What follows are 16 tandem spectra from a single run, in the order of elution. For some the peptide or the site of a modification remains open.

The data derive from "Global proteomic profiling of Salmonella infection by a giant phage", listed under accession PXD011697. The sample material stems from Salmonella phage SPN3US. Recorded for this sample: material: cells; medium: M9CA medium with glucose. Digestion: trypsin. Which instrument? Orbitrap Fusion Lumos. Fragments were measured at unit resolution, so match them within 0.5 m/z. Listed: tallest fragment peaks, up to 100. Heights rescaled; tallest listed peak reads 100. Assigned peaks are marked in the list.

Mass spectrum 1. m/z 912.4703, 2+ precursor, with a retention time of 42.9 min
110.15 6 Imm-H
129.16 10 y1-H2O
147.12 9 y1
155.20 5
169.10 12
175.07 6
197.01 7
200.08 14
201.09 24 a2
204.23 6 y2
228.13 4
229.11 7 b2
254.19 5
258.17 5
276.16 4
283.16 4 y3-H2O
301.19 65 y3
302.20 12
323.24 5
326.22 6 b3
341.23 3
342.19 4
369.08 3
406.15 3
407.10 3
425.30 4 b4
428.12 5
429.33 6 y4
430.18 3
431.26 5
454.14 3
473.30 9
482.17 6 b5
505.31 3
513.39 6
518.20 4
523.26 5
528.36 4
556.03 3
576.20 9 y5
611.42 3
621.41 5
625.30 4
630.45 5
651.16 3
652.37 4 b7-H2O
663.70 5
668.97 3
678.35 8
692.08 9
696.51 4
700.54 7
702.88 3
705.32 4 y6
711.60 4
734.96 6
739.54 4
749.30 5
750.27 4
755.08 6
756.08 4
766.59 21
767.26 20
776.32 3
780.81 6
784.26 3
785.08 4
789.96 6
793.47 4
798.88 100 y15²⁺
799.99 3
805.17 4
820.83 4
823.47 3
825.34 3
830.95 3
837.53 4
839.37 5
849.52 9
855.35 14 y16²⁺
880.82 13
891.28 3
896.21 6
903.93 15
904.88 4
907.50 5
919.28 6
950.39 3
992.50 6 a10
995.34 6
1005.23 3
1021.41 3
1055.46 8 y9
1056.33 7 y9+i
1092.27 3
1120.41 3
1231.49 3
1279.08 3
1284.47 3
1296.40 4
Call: N[+0.9840]IPVGSTVHNVEM[+15.9949]KPGK (medium, 75%); alternatively NIPVGSTVHN[+0.9840]VEM[+15.9949]KPGK (very low, 15%)

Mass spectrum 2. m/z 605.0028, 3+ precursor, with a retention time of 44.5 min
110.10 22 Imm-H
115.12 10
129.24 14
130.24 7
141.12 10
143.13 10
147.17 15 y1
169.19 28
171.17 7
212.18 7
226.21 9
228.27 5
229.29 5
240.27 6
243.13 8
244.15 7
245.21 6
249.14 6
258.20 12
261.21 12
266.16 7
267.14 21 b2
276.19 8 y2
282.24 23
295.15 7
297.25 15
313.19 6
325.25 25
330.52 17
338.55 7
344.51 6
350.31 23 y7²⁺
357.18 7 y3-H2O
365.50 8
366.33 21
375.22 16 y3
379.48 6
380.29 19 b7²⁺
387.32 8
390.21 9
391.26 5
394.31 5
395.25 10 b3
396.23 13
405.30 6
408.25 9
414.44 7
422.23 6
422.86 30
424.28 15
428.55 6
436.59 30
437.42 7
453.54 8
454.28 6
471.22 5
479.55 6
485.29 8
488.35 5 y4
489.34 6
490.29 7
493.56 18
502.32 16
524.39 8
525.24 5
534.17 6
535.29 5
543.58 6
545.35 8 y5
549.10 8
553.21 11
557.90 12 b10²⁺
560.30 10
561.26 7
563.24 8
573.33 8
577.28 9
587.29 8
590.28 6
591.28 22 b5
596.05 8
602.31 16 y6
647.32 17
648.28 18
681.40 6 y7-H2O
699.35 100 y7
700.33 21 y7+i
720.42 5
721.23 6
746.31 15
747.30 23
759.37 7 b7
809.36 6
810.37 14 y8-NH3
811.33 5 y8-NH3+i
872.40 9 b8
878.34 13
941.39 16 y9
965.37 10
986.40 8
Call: HQ[+0.9840]KPVPALNQPGGIVEK (fairly high, 95%)
Monoisotopic mass: 1811.9894 Da; Order not fixed by the main ion series: H1-Q2, P4-V5, P6-A7, N9-Q10

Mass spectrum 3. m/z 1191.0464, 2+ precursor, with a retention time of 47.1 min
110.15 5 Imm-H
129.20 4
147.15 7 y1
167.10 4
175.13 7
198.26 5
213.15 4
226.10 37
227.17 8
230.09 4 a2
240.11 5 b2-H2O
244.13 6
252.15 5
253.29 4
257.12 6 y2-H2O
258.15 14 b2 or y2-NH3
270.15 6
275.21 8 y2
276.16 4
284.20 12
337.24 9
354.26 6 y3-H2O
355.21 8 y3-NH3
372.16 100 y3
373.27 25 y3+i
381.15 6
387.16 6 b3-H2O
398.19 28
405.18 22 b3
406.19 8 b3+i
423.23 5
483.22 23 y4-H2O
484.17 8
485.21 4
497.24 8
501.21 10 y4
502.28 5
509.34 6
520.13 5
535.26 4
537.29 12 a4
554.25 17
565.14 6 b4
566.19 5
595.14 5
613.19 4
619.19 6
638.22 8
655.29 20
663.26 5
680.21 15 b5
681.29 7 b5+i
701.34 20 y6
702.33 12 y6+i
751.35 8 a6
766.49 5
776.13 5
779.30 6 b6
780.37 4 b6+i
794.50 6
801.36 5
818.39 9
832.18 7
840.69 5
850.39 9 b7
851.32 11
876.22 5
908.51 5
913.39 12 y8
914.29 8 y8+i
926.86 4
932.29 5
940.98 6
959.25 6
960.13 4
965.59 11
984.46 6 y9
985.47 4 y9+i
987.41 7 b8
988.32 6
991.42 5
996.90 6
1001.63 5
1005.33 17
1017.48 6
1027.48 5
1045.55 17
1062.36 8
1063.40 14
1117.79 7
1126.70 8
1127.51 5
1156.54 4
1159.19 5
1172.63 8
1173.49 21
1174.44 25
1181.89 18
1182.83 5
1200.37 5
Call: C[+57.0215]PFC[+57.0215]DVAHGRPVAPDAEEPQK isolated at M+1 (high, 99%)
Monoisotopic mass: 2379.0736 Da; Order not fixed by the main ion series: C1-F3, G9-V12, P14-D15, A16-E17

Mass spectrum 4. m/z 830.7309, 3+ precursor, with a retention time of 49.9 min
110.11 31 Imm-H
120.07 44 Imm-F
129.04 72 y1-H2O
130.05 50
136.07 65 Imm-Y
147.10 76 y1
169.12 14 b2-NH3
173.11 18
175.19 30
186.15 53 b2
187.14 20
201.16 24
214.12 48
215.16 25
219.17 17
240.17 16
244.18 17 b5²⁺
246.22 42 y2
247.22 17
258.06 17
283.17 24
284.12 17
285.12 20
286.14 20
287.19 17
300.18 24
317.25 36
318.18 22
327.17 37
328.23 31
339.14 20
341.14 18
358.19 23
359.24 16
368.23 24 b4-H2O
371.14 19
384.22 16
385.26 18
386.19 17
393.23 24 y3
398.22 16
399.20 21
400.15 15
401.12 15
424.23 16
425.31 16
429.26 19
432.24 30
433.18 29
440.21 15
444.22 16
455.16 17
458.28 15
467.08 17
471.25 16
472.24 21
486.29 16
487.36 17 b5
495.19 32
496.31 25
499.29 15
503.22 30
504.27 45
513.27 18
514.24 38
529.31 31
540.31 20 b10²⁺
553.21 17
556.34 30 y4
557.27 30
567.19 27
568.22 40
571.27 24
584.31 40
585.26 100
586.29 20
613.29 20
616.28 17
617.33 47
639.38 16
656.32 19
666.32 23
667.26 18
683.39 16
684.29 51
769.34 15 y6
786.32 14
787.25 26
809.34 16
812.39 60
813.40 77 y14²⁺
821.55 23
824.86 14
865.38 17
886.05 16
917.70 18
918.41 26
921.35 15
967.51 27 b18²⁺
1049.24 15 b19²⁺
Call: KGTVTVYDSQGNAHDM[+15.9949]NVYFVK isolated at M+1 (high, 98%)
Monoisotopic mass: 2488.1693 Da; Order not fixed by the main ion series: K1-G2, T3-T5, V6-D8, S9-Q10, G11-M16, N17-V18

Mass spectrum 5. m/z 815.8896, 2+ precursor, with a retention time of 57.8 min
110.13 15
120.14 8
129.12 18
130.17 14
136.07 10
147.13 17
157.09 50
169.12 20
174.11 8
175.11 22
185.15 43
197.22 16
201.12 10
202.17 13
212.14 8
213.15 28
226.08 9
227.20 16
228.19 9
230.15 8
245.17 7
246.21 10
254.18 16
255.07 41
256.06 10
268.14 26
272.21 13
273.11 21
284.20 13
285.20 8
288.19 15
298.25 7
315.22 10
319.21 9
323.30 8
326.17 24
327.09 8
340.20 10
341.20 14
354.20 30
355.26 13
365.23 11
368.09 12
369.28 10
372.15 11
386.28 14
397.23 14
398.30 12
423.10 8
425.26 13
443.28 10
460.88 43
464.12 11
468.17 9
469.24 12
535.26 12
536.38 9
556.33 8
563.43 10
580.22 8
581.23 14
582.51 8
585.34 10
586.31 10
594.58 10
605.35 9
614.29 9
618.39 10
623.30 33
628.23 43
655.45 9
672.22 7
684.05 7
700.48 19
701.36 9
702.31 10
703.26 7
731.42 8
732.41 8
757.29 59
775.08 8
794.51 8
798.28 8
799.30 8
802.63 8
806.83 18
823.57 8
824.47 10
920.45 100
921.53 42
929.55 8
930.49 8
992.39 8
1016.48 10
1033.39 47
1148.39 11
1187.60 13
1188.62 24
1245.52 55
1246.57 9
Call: unidentified

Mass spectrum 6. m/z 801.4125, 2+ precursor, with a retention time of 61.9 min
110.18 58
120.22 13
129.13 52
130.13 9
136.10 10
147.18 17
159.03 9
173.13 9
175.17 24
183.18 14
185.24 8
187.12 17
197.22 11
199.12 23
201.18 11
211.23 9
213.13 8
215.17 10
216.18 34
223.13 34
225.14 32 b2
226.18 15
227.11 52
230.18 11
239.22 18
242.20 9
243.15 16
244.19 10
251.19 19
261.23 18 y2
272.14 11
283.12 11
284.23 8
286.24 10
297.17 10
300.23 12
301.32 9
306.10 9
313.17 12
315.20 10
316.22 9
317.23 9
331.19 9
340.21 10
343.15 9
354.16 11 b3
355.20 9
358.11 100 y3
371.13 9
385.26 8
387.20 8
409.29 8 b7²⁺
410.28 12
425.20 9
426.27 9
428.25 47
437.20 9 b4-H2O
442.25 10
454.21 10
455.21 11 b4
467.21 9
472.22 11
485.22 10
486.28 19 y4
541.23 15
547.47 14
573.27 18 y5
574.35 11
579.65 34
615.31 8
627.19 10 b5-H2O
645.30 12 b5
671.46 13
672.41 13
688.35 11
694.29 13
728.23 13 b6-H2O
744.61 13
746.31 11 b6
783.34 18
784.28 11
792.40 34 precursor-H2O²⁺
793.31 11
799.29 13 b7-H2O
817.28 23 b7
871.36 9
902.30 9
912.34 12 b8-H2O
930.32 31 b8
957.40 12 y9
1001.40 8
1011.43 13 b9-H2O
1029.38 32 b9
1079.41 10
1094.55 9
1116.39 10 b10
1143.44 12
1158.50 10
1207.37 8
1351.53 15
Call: HSETW[+3.9949]TALVSKPEL (fairly high, 90%)
Monoisotopic mass: 1600.8097 Da; Order not fixed by the main ion series: H1-S2, E13-L14

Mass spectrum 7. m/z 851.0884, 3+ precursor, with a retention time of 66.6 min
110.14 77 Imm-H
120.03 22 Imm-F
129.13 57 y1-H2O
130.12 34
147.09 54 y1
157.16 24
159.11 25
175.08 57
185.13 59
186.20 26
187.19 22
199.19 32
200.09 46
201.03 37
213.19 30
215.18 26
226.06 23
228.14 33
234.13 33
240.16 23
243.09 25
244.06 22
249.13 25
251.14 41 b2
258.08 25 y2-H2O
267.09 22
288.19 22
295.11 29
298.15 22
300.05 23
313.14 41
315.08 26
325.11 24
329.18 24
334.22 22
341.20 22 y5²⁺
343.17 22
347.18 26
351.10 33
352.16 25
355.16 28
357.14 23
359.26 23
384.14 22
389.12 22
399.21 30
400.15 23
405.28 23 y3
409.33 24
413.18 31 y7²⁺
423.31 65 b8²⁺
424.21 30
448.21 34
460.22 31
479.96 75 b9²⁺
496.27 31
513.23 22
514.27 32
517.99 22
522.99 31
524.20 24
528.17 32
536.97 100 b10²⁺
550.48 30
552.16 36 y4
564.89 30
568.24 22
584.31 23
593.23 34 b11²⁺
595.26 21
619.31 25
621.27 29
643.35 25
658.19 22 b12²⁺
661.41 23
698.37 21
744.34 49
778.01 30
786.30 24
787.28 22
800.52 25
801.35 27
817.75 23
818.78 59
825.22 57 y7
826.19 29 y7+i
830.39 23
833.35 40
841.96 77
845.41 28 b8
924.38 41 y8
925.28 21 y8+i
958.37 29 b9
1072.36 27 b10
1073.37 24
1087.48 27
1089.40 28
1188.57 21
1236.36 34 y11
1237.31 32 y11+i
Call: LHGAHTVELNLEPSQVGSEFEEK isolated at M+1 (high, 99%)
Monoisotopic mass: 2549.2398 Da; Order not fixed by the main ion series: L1-H2, G3-E8, P13-Q15, G17-S18

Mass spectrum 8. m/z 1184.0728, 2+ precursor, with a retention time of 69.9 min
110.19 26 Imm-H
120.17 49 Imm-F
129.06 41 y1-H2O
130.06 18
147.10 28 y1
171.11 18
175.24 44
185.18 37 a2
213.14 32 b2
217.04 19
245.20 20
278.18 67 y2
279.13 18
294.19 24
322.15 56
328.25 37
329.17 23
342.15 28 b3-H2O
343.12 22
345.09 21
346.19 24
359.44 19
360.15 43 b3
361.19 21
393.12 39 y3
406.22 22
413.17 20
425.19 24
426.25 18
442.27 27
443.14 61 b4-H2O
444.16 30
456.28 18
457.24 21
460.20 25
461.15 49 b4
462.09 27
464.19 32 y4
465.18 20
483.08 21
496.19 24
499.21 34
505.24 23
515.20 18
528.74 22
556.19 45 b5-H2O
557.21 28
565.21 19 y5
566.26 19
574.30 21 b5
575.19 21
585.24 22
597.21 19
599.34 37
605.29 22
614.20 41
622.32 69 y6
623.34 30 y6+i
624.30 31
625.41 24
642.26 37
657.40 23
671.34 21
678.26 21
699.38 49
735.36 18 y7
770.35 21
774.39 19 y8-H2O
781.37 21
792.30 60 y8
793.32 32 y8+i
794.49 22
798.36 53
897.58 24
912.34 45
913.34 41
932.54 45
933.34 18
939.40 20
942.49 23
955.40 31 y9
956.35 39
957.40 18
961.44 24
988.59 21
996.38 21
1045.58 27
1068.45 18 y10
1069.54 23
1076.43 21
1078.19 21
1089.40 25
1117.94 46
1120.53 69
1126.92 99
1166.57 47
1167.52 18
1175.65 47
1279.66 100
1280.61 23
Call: DPFTLTEHDNKLYGLGTADMK isolated at M+1 (fairly high, 90%); alternatively DPFTLTEHDN[+0.9840]KLYGLGTADMK (very low, 5%)
Monoisotopic mass: 2365.1260 Da; Order not fixed by the main ion series: D1-P2, T6-K11

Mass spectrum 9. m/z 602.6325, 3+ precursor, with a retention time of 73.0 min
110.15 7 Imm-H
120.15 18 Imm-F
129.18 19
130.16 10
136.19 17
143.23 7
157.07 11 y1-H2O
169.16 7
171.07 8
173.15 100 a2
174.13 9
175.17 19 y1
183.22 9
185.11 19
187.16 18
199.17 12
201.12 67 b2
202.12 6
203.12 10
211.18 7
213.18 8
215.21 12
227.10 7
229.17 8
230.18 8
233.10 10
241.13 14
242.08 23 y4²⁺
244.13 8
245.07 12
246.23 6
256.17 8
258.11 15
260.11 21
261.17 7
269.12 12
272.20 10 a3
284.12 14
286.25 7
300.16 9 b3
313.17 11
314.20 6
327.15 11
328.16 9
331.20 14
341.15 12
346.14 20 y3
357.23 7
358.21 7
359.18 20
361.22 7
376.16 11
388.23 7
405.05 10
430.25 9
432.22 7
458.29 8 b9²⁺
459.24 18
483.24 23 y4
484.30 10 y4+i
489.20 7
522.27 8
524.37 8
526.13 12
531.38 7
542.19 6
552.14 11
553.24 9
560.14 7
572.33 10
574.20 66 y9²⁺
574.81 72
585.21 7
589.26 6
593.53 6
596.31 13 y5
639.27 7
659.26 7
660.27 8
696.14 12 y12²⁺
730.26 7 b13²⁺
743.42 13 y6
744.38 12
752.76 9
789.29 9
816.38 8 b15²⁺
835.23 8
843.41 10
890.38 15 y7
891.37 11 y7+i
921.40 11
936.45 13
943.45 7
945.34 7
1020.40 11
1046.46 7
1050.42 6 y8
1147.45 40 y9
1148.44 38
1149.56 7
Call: SLVDSGVPC[+57.0215]FFIHGNR isolated at M+1 (high, 99%)
Monoisotopic mass: 1803.8726 Da; Order not fixed by the main ion series: S1-L2, S5-V7, G14-N15

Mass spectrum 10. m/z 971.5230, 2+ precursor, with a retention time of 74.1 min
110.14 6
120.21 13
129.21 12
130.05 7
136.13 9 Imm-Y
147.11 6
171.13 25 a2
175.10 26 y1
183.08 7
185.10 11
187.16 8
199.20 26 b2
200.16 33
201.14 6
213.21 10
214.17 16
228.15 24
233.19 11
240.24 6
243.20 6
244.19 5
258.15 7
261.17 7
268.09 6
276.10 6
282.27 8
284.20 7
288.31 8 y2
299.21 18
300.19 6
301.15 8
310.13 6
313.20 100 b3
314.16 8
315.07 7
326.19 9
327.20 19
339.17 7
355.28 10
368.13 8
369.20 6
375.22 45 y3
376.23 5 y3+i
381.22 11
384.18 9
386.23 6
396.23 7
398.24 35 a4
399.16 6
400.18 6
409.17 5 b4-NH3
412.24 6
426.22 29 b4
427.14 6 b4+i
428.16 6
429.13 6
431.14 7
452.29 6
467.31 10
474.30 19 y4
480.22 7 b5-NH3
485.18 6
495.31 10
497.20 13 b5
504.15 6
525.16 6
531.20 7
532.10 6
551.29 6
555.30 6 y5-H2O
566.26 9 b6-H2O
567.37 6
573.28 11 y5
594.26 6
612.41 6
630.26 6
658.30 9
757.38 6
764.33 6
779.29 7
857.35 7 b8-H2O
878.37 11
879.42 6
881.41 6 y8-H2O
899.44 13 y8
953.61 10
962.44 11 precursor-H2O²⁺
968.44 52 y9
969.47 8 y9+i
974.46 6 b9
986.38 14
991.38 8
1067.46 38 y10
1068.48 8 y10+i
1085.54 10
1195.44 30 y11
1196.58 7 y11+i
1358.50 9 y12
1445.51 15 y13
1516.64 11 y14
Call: VVNIASYQVS[-18.0106]PNDVVSIR (low, 50%); alternatively VVNIASYQVSPND[-18.0106]VVSIR (very low, 25%); alternatively VVNIAS[-18.0106]YQVSPNDVVSIR (very low, 5%); alternatively something else (very low, 20%)

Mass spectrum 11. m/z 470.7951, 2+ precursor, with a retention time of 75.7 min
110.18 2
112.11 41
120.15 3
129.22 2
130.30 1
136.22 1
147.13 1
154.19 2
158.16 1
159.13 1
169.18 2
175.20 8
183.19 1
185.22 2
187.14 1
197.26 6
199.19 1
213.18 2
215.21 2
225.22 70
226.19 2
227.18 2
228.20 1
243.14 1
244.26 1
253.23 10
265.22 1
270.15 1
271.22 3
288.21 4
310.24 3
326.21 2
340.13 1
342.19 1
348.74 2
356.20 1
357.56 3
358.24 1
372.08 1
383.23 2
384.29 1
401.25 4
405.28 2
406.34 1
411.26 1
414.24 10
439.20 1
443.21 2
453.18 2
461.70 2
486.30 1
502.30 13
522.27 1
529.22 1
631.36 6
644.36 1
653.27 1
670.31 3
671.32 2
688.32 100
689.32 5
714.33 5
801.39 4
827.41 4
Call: unassigned

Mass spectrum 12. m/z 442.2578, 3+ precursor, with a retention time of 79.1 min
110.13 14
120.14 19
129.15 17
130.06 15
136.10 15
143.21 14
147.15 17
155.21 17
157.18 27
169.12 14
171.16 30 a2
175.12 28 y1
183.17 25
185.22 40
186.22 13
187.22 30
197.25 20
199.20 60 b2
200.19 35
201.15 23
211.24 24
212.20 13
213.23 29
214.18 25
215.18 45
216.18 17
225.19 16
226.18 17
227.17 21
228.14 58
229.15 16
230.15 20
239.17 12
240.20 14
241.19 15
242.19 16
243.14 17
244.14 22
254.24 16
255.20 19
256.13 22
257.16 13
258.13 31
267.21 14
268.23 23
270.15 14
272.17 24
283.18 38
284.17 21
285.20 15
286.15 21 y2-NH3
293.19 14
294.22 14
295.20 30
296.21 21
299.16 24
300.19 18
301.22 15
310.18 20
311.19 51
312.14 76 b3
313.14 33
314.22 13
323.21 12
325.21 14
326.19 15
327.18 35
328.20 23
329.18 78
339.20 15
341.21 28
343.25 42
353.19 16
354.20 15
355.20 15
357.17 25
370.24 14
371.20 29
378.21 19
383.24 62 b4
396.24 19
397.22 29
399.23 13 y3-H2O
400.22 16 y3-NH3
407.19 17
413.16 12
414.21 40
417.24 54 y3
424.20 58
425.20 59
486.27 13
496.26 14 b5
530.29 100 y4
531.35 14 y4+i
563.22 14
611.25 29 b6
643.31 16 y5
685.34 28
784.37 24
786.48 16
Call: [+26.0157]-TALAIDAIINQR (fairly high, 85%); alternatively something else (very low, 15%)
Monoisotopic mass: 1323.7510 Da; Order not fixed by the main ion series: T1-A2, N10-Q11

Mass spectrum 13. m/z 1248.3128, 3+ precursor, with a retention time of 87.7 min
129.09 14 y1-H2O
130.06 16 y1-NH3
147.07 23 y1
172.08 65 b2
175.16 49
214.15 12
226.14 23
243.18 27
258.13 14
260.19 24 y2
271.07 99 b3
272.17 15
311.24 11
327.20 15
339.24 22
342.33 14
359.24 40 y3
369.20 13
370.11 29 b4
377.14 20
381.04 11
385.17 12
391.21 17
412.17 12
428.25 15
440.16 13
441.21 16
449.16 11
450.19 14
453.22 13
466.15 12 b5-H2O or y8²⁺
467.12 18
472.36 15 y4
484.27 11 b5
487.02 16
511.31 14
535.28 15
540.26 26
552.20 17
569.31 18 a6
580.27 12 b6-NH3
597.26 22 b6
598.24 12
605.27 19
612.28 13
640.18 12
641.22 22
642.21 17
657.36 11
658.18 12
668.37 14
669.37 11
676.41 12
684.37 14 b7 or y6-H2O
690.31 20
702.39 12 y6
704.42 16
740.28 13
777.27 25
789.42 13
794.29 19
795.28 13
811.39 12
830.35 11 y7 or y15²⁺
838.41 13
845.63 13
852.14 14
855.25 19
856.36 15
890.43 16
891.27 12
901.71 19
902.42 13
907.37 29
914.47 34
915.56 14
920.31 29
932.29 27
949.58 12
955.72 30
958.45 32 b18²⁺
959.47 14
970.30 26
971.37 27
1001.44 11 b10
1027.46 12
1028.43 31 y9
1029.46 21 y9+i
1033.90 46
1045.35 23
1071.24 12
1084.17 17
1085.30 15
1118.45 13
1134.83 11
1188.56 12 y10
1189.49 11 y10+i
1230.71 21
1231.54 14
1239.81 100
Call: GNVVNLSLGFSHPVDHQLPAGITAEC[+57.0215]PTQTEIVLK isolated at M+1 (low, 60%); alternatively GNVVNLSLGFSHPVDHQ[+0.9840]LPAGITAEC[+57.0215]PTQTEIVLK (very low, 20%); alternatively something else (very low, 20%)

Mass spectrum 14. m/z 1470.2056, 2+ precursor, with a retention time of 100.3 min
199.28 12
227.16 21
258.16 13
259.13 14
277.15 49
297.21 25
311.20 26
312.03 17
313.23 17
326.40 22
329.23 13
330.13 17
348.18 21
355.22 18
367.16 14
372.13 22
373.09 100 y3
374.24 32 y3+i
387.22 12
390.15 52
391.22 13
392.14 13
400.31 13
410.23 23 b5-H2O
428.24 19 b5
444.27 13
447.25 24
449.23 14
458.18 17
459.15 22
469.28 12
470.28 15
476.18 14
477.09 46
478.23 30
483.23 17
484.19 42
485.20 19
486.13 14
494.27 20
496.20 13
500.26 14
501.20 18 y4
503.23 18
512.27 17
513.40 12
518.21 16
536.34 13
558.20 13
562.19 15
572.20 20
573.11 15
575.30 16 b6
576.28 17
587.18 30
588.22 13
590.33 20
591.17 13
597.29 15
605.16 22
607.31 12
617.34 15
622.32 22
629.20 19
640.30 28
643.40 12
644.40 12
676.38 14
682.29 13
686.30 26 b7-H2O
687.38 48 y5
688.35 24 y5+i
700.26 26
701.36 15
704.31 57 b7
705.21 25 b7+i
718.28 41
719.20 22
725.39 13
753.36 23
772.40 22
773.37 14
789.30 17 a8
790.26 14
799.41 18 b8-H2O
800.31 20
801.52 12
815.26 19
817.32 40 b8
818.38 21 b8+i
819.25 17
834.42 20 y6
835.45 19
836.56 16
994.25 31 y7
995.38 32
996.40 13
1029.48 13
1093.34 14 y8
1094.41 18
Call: GAVSLM[+15.9949]EIPTTGETLDNVVC[+57.0215]FWQPEK isolated at M+2 (fairly high, 85%); alternatively something else (very low, 15%)
Monoisotopic mass: 2936.3936 Da; Order not fixed by the main ion series: G1-L5, P9-V18, P24-K26

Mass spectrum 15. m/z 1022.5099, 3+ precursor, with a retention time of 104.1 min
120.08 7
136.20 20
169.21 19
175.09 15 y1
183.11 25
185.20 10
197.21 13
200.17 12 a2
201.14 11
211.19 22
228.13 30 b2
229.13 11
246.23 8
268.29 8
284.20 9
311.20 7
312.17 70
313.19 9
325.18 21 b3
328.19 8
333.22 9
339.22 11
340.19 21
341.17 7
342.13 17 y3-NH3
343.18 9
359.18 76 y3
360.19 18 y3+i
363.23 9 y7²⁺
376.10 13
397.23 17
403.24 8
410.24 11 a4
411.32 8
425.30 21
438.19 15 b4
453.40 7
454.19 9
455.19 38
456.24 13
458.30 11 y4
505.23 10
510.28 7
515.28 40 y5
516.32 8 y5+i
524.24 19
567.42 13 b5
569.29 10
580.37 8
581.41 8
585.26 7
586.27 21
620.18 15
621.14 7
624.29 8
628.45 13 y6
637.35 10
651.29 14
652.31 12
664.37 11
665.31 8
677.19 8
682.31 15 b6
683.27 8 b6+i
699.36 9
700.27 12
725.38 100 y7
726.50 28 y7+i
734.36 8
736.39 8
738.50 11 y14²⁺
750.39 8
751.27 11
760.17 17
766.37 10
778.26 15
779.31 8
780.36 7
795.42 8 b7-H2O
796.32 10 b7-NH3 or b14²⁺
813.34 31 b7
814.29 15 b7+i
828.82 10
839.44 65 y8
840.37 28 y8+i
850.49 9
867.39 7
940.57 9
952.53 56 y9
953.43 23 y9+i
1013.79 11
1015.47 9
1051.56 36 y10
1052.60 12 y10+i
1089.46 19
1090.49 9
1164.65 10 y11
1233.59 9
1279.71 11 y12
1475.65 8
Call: INPIEDMPYDEN[+0.9840]GTPVDIVLNPLGVPSR (low, 40%); alternatively something else (low, 60%)

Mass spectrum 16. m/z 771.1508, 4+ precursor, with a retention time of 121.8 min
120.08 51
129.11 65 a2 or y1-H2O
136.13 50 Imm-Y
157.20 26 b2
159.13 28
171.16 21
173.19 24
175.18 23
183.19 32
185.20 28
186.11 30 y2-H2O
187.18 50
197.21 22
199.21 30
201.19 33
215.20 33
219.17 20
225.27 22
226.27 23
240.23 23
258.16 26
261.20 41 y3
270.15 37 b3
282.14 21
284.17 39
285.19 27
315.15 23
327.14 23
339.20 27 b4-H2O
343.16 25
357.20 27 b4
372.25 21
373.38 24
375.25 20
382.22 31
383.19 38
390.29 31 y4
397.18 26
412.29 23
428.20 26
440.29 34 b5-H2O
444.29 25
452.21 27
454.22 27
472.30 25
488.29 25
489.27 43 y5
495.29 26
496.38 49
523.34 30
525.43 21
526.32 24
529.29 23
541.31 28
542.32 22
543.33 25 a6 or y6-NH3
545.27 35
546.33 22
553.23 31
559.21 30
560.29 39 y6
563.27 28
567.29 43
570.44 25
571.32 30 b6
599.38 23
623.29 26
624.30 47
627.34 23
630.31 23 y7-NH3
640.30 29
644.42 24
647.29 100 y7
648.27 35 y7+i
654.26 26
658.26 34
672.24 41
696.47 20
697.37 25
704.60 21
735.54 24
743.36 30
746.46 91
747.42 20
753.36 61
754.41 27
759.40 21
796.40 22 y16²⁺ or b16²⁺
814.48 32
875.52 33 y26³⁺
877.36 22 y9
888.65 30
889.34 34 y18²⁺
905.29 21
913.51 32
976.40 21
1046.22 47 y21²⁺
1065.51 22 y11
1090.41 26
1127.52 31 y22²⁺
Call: GVLSTIGSIYGEQDAVVK[+57.0215]AATSMVSAVEGGK (medium, 65%); alternatively something else (very low, 35%)